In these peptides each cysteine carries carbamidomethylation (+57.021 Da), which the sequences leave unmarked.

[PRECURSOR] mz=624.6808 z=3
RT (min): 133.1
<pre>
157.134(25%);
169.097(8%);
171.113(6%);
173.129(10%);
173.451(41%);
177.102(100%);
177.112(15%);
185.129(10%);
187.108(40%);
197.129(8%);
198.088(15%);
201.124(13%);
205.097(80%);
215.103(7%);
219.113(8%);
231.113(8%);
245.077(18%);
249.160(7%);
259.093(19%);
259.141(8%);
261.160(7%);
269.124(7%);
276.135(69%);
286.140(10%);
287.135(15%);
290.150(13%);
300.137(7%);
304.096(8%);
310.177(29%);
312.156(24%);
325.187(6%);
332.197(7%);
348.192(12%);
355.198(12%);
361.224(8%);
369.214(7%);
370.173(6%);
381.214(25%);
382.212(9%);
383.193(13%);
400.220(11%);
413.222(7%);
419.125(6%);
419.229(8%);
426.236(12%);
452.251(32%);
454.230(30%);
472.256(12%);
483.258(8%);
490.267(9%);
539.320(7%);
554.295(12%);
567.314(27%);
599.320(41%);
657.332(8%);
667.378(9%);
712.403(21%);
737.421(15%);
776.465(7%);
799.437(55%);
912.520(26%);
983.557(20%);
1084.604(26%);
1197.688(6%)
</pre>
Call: GFAIGSAALTALSLFAAYK
Reliability: 99%
Other possibilities: none close
Modified residues: none
Formula: C89H138N20O24
Matched intensity: 59%
Cleavages seen: 12 of 18
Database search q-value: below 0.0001
Taxon: Fusobacterium nucleatum
Order not fixed by the main ion series: G1-F2, I4-A8, Y18-K19
Fragment matches: 157.134 [internal-AI-28] | 171.113 [internal-IG] | 173.129 [internal-LS-28] | 177.102 [a2] | 185.129 [internal-AI] | 201.124 [internal-LS] | 205.097 [b2] | 219.113 [internal-FA] | 261.160 [internal-LF] | 276.135 [b3] | 287.135 [internal-GSAA] | 290.150 [internal-FAA] | 310.177 [y2] | 332.197 [internal-FAI] | 348.192 [y6-17^2] | 381.214 [y3] | 400.220 [y7^2] | 419.229 [internal-SLFA] | 452.251 [y4] | 599.320 [y5] | 657.332 [b8-18] | 712.403 [y6] | 799.437 [y7] | 912.520 [y8] | 983.557 [y9] | 1084.604 [y10] | 1197.688 [y11]

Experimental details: Sampled organism(s): Fusobacterium nucleatum subsp. nucleatum ATCC 23726. The sample: strain: ATCC 23726; material: cells; genome: NZ_CP028109.1. Proteolysis was carried out with trypsin. Instrument = Orbitrap Fusion; fragmentation = HCD.